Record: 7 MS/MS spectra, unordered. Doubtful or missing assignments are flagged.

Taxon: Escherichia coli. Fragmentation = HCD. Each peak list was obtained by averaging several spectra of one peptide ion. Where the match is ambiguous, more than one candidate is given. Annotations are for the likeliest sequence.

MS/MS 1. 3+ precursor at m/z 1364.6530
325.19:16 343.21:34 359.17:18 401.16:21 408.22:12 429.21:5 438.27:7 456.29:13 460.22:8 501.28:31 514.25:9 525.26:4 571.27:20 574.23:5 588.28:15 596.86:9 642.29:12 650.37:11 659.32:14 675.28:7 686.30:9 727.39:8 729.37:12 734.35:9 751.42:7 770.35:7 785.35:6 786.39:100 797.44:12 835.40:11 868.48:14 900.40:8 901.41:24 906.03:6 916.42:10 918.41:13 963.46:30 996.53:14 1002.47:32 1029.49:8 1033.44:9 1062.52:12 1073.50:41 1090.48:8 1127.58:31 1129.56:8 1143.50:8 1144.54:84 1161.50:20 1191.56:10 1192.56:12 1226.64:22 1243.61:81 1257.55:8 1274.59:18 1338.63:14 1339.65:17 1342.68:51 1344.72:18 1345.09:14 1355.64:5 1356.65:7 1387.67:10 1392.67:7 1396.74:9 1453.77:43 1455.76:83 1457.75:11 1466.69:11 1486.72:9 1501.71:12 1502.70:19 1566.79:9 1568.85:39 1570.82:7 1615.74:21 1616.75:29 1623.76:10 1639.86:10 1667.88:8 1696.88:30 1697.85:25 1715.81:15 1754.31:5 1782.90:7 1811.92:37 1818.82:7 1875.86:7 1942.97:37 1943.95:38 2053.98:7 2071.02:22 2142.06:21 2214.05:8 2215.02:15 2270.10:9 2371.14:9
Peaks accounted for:
mz,ion
325.19,b4-H2O
343.21,b4
359.17,internal VMQ
438.27,b5-H2O
456.29,b5
650.37,y6
727.39,y14 2+
797.44,y7
868.48,y8
996.53,y9
1073.50,b10-NH3
1090.48,b10
1127.58,y10
1143.50,b11-H2O
1144.54,b11-NH3
1161.50,b11
1226.64,y11
1355.64,y25-NH3 2+
1392.67,y26 2+
1396.74,y13
1453.77,y14
1466.69,b14
1501.71,y28 2+
1667.88,y16
1754.31,y32 2+
1782.90,y17
1818.82,b34 2+
ID: ALASIEDFNEAFGTHFSDEEVDTIGGLVMQAFGHLPAR (90%)
Formula: C182H271N47O59S
Matched intensity: 27%
From protein: Magnesium and cobalt efflux protein CorC (corC, P0AE78)

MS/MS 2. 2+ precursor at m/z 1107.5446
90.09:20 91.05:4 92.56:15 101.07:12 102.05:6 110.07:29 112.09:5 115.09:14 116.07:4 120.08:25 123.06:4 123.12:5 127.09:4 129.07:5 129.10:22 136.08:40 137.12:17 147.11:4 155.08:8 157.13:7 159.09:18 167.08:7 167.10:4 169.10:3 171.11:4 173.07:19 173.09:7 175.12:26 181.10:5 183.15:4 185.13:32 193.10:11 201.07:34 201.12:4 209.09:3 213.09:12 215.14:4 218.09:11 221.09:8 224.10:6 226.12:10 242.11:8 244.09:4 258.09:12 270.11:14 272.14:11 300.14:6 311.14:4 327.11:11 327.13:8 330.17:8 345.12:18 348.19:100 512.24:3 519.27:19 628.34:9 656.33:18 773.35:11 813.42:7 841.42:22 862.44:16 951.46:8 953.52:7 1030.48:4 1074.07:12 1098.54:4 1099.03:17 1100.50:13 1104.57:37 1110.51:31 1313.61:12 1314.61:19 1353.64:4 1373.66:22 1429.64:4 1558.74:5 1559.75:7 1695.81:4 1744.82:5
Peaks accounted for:
mz,ion
101.07,Q immonium
102.05,E immonium
112.09,R-NH3 immonium
157.13,a2
175.12,y1
185.13,b2
244.09,internal GEG
270.11,internal PGD
512.24,internal PGDIE
519.27,y4
628.34,a6
656.33,b6
813.42,a8
841.42,b8
862.44,y7
1098.54,precursor-H2O 2+
1099.03,precursor-NH3 2+
1104.57,y9
1110.51,b11
1373.66,y12
1558.74,y14
1559.75,y14 13C
1695.81,b16
1744.82,y16
ID: ALERGEGQPGDIETLEQLCR (90%)
Formula: C91H152N28O34S
Matched intensity: 33%
From protein: NADH-quinone oxidoreductase subunit F (nuoF, P31979)

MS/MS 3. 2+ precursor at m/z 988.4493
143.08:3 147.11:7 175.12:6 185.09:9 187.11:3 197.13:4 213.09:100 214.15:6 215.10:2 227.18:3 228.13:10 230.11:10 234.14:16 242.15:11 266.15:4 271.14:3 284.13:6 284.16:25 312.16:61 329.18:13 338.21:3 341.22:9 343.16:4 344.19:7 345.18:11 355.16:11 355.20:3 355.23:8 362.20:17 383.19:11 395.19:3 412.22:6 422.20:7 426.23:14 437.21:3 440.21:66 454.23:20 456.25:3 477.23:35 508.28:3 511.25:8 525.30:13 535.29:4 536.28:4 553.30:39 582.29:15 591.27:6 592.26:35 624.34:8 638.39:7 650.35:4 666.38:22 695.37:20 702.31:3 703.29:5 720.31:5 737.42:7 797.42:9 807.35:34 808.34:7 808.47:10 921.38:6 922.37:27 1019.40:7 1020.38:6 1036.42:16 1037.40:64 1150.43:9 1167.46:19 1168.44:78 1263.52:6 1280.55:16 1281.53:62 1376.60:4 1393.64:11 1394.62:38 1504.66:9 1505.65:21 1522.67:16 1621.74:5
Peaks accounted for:
mz,ion
143.08,b2
147.11,y1
185.09,internal PD-CO
187.11,internal DV-CO
213.09,internal PD
214.15,internal QL-CO
215.10,internal DV
227.18,internal LL
228.13,internal VQ
234.14,y2
242.15,internal QL
284.13,internal APD
312.16,internal PDV
341.22,internal VQL
343.16,internal DVQ
344.19,y3-H2O
345.18,y3-NH3
355.16,b4
355.23,internal QLL
362.20,y3
383.19,internal APDV
426.23,a5
440.21,internal PDVQ
454.23,b5
456.25,internal DVQL
477.23,y4
553.30,internal PDVQL
582.29,b6
592.26,y5
666.38,internal PDVQLL
695.37,b7
702.31,y6-H2O
703.29,y6-NH3
720.31,y6
807.35,y7
922.37,y8
1019.40,y9-H2O
1020.38,y9-NH3
1037.40,y9
1150.43,y10-H2O
1168.44,y10
1263.52,y11-H2O
1281.53,y11
1376.60,y12-H2O
1394.62,y12
1504.66,y13-H2O
1505.65,y13-NH3
1522.67,y13
1621.74,y14
ID: AAPDVQLLMN[Deamidated]DSQN[Deamidated]DQSK (99%)
Formula: C80H130N22O34S
Matched intensity: 80%
From protein: D-galactose/methyl-galactoside binding periplasmic protein MglB (mglB, P0AEE5)

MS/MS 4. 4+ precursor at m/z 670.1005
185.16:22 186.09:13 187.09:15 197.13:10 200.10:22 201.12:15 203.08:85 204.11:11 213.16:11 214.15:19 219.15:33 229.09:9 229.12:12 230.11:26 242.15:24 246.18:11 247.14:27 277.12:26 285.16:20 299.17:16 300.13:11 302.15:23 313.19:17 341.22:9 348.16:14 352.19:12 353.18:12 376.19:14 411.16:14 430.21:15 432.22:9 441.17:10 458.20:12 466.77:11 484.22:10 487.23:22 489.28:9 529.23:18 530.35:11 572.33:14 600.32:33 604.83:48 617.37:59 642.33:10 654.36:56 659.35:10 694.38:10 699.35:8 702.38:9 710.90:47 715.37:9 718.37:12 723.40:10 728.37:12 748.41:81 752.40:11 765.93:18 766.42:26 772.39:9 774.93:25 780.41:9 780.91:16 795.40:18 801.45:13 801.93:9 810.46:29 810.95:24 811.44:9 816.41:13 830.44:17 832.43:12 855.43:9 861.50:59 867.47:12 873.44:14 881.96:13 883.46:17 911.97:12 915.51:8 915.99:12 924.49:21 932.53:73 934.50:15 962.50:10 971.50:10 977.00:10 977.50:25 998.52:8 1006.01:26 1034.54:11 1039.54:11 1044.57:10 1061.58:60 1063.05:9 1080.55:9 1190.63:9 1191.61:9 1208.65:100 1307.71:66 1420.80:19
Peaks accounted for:
mz,ion
185.16,internal IV-CO
186.09,internal QG
200.10,internal AQ
203.08,b2
213.16,internal IV
214.15,internal QI-CO
219.15,internal VF-CO
230.11,internal TQ
242.15,internal QI
247.14,internal VF
277.12,internal FE
285.16,internal VQG
299.17,internal QGI
302.15,b3
313.19,internal AQI
341.22,internal QIV
348.16,internal FEA
376.19,internal VFE
430.21,b4
466.77,y8 2+
487.23,b5
530.35,y4
572.33,a6
600.32,b6
604.83,y10 2+
617.37,y5
654.36,y11 2+
710.90,y12 2+
748.41,y6
765.93,y13-H2O 2+
766.42,y13-NH3 2+
774.93,y13 2+
801.45,y14-H2O 2+
801.93,y14-NH3 2+
861.50,y7
867.47,y15 2+
915.51,y8-NH3
915.99,y16-H2O 2+
932.53,y8
1039.54,y18 2+
1061.58,y9
1190.63,y10-H2O
1191.61,y10-NH3
1208.65,y10
1307.71,y11
1420.80,y12
ID: AMVQGITQN[Deamidated]NAQIVFEALMSNLRK (90%); alternatively AMVQGITQNN[Deamidated]AQIVFEALMSNLRK (10%)
Positional isomers that this scan does not fully resolve.
Formula: C115H193N33O36S2
Matched intensity: 66%
From protein: Periplasmic chaperone PpiD (ppiD, P0ADY1)

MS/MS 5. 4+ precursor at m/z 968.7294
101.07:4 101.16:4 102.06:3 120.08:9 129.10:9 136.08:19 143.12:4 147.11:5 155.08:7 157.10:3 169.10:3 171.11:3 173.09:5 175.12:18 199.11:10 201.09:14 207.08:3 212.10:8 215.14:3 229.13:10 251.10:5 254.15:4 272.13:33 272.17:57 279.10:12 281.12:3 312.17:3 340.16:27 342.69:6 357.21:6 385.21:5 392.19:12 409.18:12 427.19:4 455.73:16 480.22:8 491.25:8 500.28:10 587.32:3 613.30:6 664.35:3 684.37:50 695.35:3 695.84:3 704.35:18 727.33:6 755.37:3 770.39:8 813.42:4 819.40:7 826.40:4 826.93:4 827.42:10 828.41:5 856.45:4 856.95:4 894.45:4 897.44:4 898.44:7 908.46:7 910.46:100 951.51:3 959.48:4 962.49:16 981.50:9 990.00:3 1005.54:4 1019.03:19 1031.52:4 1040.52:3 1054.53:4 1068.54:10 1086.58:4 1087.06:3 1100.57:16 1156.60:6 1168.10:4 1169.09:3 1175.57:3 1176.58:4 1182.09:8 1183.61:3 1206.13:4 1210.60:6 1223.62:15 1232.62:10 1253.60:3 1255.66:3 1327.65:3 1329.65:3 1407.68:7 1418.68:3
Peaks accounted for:
mz,ion
101.07,Q immonium
102.06,E immonium
129.10,internal GV-CO
136.08,Y immonium
155.08,internal PG
157.10,internal GV
169.10,internal AP
171.11,internal TP-CO
173.09,a2
175.12,y1
199.11,internal TP
201.09,b2
212.10,internal PGG
215.14,internal IT
254.15,internal PGV
272.13,b3
340.16,internal PGGQ
342.69,y6 2+
357.21,a4
385.21,b4
392.19,internal DIY
427.19,internal PGGQS
455.73,y8 2+
491.25,y9 2+
500.28,y4
587.32,y5
684.37,y6
695.35,y14-H2O 2+
695.84,y14-NH3 2+
704.35,y14 2+
856.95,b16 2+
910.46,y8
981.50,y9
1068.54,y10
1253.60,y12
1329.65,b25-H2O 2+
1407.68,y14
ID: AEALPGVVHVITHLN[Deamidated]C[Carbamidomethyl]PDIYYTPGGQSAPEPSPLDR (80%); alternatively AEALPGVVHVITHLNC[Carbamidomethyl]PDIYYTPGGQ[Deamidated]SAPEPSPLDR (10%)
Positional isomers that this scan does not fully resolve.
From protein: Probable hypoxanthine oxidase XdhD (xdhD, Q46814)

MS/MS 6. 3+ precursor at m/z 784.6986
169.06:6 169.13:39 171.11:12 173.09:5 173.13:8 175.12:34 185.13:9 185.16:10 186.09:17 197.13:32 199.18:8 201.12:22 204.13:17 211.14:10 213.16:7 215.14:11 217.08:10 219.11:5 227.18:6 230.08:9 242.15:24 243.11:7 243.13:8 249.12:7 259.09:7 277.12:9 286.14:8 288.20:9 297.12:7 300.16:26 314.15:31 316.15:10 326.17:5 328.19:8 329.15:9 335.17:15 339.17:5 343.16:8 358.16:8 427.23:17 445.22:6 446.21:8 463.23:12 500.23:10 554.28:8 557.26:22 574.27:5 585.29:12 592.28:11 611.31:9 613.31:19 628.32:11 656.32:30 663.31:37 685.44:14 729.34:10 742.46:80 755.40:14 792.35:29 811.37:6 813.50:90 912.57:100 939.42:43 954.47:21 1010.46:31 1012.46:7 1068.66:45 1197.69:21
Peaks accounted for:
mz,ion
169.06,b2-NH3
186.09,b2
204.13,y2
297.12,b3-NH3
314.15,b3
316.15,internal SEV
328.19,internal VLD
329.15,internal AEQ
335.17,y3
427.23,b4
445.22,y4-H2O
446.21,y4-NH3
463.23,y4
574.27,y5-H2O
592.28,y5
613.31,b5
663.31,y6
792.35,y7
811.37,b7-H2O
939.42,y8
1010.46,y9
ID: ANQLWSEVLDN[Deamidated]AAFEAEQMGK (99%)
Formula: C102H154N26O36S
Matched intensity: 28%
From protein: Sensor histidine kinase CpxA (cpxA, P0AE82)

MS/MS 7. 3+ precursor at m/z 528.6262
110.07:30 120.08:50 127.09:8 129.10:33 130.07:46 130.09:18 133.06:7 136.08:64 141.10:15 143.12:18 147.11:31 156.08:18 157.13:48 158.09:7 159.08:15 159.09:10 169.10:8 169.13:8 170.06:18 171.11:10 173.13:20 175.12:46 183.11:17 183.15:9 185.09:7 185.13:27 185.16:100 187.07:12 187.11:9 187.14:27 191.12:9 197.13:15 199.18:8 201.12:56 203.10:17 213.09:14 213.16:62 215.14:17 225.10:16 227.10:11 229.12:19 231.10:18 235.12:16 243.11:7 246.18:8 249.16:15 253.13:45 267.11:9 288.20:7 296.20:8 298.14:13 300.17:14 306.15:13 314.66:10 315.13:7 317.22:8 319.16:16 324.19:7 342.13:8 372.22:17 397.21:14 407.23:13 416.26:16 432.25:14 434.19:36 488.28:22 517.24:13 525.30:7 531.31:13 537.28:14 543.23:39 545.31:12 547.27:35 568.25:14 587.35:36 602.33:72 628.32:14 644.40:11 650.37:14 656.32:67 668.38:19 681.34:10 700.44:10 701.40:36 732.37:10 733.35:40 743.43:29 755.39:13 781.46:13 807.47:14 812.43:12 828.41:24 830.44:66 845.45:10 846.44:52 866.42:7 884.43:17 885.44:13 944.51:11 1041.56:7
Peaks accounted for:
mz,ion
129.10,y1-H2O
130.09,y1-NH3
147.11,y1
157.13,a2
185.13,b2
246.18,y2
488.28,y4
525.30,b6-H2O
587.35,y5
700.44,y6
755.39,b8
866.42,b9-H2O
944.51,y8
1041.56,y9
ID: ALTGLSPDEIVNQVK (90%)
Formula: C69H118N18O24
Matched intensity: 13%
From protein: NADH-quinone oxidoreductase subunit F (nuoF, P31979)